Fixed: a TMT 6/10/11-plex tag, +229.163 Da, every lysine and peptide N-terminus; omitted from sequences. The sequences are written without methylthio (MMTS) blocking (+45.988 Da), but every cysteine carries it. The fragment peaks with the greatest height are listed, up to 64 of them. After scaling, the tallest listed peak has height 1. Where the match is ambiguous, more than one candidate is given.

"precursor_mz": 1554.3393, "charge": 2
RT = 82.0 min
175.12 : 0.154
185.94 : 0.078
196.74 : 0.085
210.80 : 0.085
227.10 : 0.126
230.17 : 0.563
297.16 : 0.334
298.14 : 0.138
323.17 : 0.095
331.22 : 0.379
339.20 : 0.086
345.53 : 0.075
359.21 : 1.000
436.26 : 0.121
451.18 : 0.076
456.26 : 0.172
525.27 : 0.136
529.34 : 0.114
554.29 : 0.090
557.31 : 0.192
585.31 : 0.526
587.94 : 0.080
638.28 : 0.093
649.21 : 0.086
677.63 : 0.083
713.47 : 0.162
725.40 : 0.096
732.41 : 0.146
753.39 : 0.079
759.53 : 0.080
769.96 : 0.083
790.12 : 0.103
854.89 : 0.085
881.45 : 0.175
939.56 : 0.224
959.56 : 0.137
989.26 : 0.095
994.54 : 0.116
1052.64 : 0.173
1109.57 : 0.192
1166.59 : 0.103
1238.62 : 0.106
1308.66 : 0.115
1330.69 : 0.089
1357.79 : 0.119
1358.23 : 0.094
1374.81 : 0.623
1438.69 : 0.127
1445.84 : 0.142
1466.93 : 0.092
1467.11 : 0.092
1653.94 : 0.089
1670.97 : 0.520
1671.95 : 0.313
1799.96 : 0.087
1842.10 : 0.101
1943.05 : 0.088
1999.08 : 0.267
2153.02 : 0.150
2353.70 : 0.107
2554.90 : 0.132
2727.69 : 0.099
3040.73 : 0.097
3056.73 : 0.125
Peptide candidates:
* EPEPAQIN[Deamidated]GAAEPGAAPPQLPEALLLQR: low, 50%
* EPEPAQLN[Deamidated]GAAEPGAAPPQLPEALLLQR: low, 50%
The sequence fits with Ile and with Leu.
Peak annotations for the leading candidate: 175.12 [y1]; 529.34 [y4]; 713.47 [y6]; 939.56 [y8]; 1052.64 [y9]; 1374.81 [y12]; 1445.84 [y13]; 1670.97 [y16]; 1999.08 [y20]; 359.21 [b1]; 456.26 [b2]; 585.31 [b3]; 753.39 [b5]; 881.45 [b6]; 994.54 [b7]; 1109.57 [b8]; 1166.59 [b9]; 1308.66 [b11]; 1357.79 [y12-NH3]; 1653.94 [y16-NH3]; 331.22 [a1]; 557.31 [a3]; 725.40 [a5]; 227.10 [internal PE]; 297.16 [internal PAQ]; 298.14 [internal EPA]; 323.17 [internal PPQ]; 339.20 [internal PQL]; 436.26 [internal PPQL]; 525.27 [internal PAQIN[Deamidated]]; 230.17 [intact tag]

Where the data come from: The specimen is from Oryctolagus cuniculus. Conditions of this sample: strain: New Zealand White; material: left ventricular myocardium; tmt channels: daunorubicin-treated and saline control, 3 animals each. Enzyme used for proteolysis: trypsin. Peptides were fragmented with HCD and the spectra were recorded on Q Exactive.